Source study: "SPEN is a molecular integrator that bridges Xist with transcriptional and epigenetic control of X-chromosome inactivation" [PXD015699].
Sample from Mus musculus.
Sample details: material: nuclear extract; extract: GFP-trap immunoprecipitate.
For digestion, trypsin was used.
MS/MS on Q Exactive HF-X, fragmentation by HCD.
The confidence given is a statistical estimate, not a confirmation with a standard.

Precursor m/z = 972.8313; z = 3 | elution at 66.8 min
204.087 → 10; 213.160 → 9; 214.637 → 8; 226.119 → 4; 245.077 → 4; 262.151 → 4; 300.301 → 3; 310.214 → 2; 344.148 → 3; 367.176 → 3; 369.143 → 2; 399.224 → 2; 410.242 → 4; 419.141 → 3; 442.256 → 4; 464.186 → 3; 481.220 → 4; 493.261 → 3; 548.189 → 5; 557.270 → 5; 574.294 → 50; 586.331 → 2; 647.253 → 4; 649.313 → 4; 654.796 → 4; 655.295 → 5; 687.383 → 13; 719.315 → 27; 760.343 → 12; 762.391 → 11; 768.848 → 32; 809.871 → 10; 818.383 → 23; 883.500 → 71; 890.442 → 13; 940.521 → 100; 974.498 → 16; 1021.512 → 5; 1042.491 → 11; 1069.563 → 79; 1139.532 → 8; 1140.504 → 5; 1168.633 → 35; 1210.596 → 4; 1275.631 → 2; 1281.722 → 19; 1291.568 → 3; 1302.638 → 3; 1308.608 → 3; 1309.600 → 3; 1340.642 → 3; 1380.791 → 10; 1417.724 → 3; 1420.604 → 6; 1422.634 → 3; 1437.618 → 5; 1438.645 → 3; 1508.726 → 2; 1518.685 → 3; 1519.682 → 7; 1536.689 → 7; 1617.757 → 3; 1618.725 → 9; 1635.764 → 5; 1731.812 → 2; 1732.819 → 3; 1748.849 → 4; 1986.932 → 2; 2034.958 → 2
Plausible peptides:
* QHQSPALQSTDDEVVLVEGPVLPQSSR: 99%
Modifications: none
Monoisotopic mass: 2915.4625 Da
Precursor error: +3.3 ppm
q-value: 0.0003
Protein match: NFATC2-interacting protein (Nfatc2ip, O09130)
Organism: Mus musculus
Neutral mass: 2915.472 Da
Order not shown by the fragments: Q1-S4, P5-A6, S9-D12, P20-V21, P23-S25, S26-R27
Peaks accounted for: 213.16 is internal VL, 226.12 is internal PQ, 245.08 is internal DE, 262.15 is y2, 310.21 is internal PVL, 344.15 is internal DEV, 399.22 is internal LVEG, 410.24 is internal PALQ, 419.14 is internal STDD, 442.26 is y8 2+, 464.19 is b4-NH3, 481.22 is b4, 557.27 is y5-NH3, 574.29 is y5, 649.31 is b6, 654.80 is b12 2+, 655.30 is b12 2+ 13C, 687.38 is y6, 719.32 is b13 2+, 760.34 is b14-NH3 2+, 762.39 is b7, 768.85 is b14 2+, 809.87 is b15-NH3 2+, 818.38 is b15 2+, 883.50 is y8, 890.44 is b8, 940.52 is y9, 1069.56 is y10, 1168.63 is y11, 1275.63 is b24-H2O 2+, 1281.72 is y12, 1291.57 is b12-NH3, 1380.79 is y13, 1420.60 is b13-NH3, 1437.62 is b13, 1518.69 is b14-H2O, 1519.68 is b14-NH3, 1536.69 is b14, 1617.76 is b15-H2O, 1618.73 is b15-NH3, 1635.76 is b15, 1731.81 is b16-NH3, 1732.82 is b16-NH3 13C, 1748.85 is b16